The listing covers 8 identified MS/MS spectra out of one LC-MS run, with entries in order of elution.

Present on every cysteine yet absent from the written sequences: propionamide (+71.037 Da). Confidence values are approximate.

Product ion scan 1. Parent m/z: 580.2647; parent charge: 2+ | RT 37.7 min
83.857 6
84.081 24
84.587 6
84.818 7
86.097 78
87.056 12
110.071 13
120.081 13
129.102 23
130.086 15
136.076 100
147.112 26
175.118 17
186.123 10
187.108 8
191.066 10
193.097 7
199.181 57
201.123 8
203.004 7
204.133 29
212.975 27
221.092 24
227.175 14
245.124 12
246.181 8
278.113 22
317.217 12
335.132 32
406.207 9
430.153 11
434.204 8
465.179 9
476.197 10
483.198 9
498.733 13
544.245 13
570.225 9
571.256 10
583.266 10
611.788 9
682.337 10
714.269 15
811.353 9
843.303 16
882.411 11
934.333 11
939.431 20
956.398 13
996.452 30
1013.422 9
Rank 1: YGGAEVDELGK, carrying a sodium ion in place of a proton (+21.982 Da) at an undetermined site
Posterior probability: 0.90
Marked peaks: 84.08 is immonium K-NH3, 86.10 is immonium L/I, 129.10 is y1-H2O, 130.09 is y1-NH3, 136.08 is immonium Y, 147.11 is y1, 186.12 is y2-H2O, 187.11 is y2-NH3, 193.10 is a2, 204.13 is y2, 221.09 is b2, 278.11 is b3, 317.22 is y3, 498.73 is y10^2, 571.26 is precursor-H2O^2, 583.27 is y5, 682.34 is y6, 714.27 is b7, 843.30 is b8, 882.41 is y8, 939.43 is y9, 956.40 is b9, 996.45 is y10, 1013.42 is b10

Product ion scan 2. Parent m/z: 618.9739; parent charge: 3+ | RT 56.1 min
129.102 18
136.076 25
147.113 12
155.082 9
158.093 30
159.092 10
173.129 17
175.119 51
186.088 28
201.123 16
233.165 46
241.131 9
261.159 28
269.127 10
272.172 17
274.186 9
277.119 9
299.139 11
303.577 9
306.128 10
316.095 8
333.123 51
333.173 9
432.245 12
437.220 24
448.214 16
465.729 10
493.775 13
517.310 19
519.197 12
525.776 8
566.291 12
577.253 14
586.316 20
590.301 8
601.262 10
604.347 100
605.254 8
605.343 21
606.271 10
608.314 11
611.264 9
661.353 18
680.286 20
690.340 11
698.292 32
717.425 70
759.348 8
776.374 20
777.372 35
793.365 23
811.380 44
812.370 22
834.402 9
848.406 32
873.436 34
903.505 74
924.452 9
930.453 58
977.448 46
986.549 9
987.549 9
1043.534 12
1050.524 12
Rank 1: HMVGADSLIGPDTQVGEK selected as M+1
Posterior probability: 0.99
Marked peaks: 129.10 is y1-H2O, 147.11 is y1, 306.13 is b6^2, 333.17 is y3, 432.25 is y4, 437.22 is y8^2, 465.73 is y9^2, 611.26 is b6, 661.35 is y6, 680.29 is b7-H2O, 698.29 is b7, 759.35 is y7-NH3, 776.37 is y7, 777.37 is y7+i, 793.37 is b8-H2O, 811.38 is b8, 873.44 is y8, 924.45 is b9, 930.45 is y9, 1043.53 is y10

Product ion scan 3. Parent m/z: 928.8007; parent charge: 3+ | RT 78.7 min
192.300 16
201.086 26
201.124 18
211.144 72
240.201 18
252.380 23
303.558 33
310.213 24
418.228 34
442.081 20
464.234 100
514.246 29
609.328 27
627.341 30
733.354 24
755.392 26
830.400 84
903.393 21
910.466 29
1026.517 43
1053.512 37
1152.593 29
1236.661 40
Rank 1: EAEALLQSM(ox)GLTAESPIVPPPMSPSSK selected as M+1
Posterior probability: 0.90
Marked peaks: 201.09 is b2, 211.14 is int PI, 310.21 is int PIV, 418.23 is y4, 464.23 is y9^2, 514.25 is b5, 609.33 is b6-H2O, 627.34 is b6, 733.35 is y7, 755.39 is b7, 830.40 is y8, 1026.52 is y10, 1236.66 is y12

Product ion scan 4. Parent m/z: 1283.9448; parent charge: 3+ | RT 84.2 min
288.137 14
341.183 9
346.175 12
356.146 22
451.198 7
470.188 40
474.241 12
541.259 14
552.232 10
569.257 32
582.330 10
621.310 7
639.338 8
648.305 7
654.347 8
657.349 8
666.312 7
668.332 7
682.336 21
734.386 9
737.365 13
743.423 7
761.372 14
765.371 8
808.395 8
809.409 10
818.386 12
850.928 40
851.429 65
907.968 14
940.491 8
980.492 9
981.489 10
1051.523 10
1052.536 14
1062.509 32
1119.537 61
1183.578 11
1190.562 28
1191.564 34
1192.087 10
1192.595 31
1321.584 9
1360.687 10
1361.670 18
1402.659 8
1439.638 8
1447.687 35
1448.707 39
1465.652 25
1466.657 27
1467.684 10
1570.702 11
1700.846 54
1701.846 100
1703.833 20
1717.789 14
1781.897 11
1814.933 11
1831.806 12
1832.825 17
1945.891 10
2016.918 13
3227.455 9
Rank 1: ASSTGMIIM(ox)DDVEVPEEN(deam)VLPGVSGLAGPFGCLNNAR selected as M+2
Posterior probability: 0.90
Marked peaks: 341.18 is int PGVS, 356.15 is int PEE, 474.24 is y4, 648.31 is b7, 761.37 is b8, 765.37 is y15-NH3^2, 818.39 is y7, 850.93 is y17^2, 851.43 is y17^2+i, 1062.51 is y9, 1119.54 is y10, 1183.58 is y23-NH3^2, 1190.56 is y11, 1191.56 is y11+i, 1192.09 is y23^2, 1192.60 is y23^2+i, 1360.69 is y13, 1447.69 is y14, 1465.65 is b14, 1466.66 is b14+i, 1700.85 is y17, 1701.85 is y17+i

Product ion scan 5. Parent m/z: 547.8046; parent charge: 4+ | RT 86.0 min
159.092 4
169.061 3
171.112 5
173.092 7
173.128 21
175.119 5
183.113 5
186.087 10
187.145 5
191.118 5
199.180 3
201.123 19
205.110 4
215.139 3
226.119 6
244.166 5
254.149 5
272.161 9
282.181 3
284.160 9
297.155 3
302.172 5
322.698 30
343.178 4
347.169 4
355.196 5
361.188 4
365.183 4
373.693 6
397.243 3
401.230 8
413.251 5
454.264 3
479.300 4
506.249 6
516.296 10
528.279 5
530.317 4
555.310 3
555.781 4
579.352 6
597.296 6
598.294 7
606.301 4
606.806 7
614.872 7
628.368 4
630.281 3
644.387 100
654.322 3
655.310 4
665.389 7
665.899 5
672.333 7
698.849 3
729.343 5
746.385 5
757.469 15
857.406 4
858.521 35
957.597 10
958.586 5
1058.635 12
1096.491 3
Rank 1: ANKVDGSGQTAVTVTLPFRPK selected as M+2
Posterior probability: 0.99
Marked peaks: 169.06 is b2-NH3, 171.11 is int AV, 173.09 is int TA, 173.13 is int VT-CO, 183.11 is int VT-H2O, 186.09 is b2, 187.15 is int TL-CO, 201.12 is int VT, 215.14 is int TL, 244.17 is y2, 254.15 is int TAV-H2O, 272.16 is int TAV, 284.16 is int TVT-H2O, 297.16 is b3-NH3, 302.17 is int TVT, 322.70 is y5^2, 365.18 is b8^2, 401.23 is int PFR, 413.25 is b4, 479.30 is y8^2, 506.25 is b11-H2O^2, 528.28 is b5, 530.32 is y4-NH3, 555.78 is b12-H2O^2, 579.35 is y10^2, 606.30 is b13-H2O^2, 606.81 is b13-NH3^2, 614.87 is y11^2, 644.39 is y5, 654.32 is b7-H2O, 655.31 is b7-NH3, 665.39 is y12^2, 672.33 is b7, 729.34 is b8, 757.47 is y6, 857.41 is b9, 858.52 is y7, 957.60 is y8, 1058.64 is y9

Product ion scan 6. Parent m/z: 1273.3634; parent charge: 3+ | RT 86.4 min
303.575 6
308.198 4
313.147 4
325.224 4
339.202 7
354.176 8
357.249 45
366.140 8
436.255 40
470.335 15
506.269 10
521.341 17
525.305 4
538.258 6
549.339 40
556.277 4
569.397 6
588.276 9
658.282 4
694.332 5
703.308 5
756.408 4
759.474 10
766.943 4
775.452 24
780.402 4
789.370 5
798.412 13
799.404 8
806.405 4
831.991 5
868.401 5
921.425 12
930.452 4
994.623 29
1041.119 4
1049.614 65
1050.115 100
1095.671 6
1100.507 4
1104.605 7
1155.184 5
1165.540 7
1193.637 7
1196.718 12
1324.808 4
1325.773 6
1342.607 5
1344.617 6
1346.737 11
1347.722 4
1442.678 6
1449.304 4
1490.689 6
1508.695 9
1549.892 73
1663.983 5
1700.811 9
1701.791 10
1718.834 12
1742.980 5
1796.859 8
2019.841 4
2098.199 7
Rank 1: LSSSFGNLDPFGTGQPLPPLQIPQQTTPQSIVLPLK selected as M+2
Posterior probability: 0.90
Marked peaks: 308.20 is int PLP, 339.20 is int QPL, 354.18 is int PQQ, 357.25 is y3, 436.26 is int QPLP, 470.34 is y4, 525.31 is int PQSIV, 549.34 is int PPLQI, 569.40 is y5, 588.28 is int PFGTGQ, 766.94 is y14-NH3^2, 775.45 is y14^2, 789.37 is b8-NH3, 806.41 is b8, 831.99 is y15^2, 921.43 is b9, 994.62 is y9, 1041.12 is y19-NH3^2, 1049.61 is y19^2, 1050.12 is y19^2+i, 1095.67 is y10, 1165.54 is b11, 1196.72 is y11, 1324.81 is y12, 1490.69 is b15-H2O, 1508.70 is b15, 1549.89 is y14, 1700.81 is b17-H2O, 1701.79 is b17-NH3, 1718.83 is b17, 2098.20 is y19

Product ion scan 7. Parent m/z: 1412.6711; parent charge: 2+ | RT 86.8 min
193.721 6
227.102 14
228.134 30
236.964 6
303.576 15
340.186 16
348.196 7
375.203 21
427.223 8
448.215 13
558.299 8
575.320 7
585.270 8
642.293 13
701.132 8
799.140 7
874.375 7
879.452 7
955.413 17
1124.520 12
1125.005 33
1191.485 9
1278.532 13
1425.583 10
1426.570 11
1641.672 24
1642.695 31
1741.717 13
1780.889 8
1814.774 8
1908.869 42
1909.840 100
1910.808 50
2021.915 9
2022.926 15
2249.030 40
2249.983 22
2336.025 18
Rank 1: LNFLSPELPAVSEFSTSETMGHSADR selected as M+2
Posterior probability: 0.99
Marked peaks: 228.13 is b2, 340.19 is int PEL, 375.20 is b3, 448.22 is y4, 558.30 is b5-NH3, 575.32 is b5, 585.27 is y5, 642.29 is y6, 874.38 is y8, 1124.52 is y21^2, 1191.49 is y11, 1278.53 is y12, 1425.58 is y13, 1641.67 is y15, 1908.87 is y18, 2021.92 is y19, 2022.93 is y19+i

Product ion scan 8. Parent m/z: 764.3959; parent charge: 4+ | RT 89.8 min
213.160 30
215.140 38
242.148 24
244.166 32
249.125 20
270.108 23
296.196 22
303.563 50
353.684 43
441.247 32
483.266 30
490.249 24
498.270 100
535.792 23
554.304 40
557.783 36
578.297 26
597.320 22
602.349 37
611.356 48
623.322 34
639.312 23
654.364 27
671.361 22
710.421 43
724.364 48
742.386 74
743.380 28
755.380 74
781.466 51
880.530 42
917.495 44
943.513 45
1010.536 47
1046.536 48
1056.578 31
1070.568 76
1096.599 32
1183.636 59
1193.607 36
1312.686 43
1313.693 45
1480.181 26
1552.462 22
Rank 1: RTGPAASTLSDGAAAEALVESSEVAVIGFFK selected as M+3
Posterior probability: 0.90
Marked peaks: 213.16 is int LV, 215.14 is int TL, 441.25 is y3, 483.27 is b5, 498.27 is y4, 554.30 is b6, 557.78 is b12^2, 611.36 is y5, 623.32 is b7-H2O, 710.42 is y6, 724.36 is b8-H2O, 742.39 is b8, 755.38 is b17-H2O^2, 781.47 is y7, 880.53 is y8, 1046.54 is y21-H2O^2, 1096.60 is y10, 1183.64 is y11, 1312.69 is y12, 1313.69 is y12+i

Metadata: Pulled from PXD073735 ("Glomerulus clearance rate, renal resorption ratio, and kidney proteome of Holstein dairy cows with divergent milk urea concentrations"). Sampled organism(s): Bos taurus. Digestion of the proteins employed trypsin. The data come from Q Exactive HF.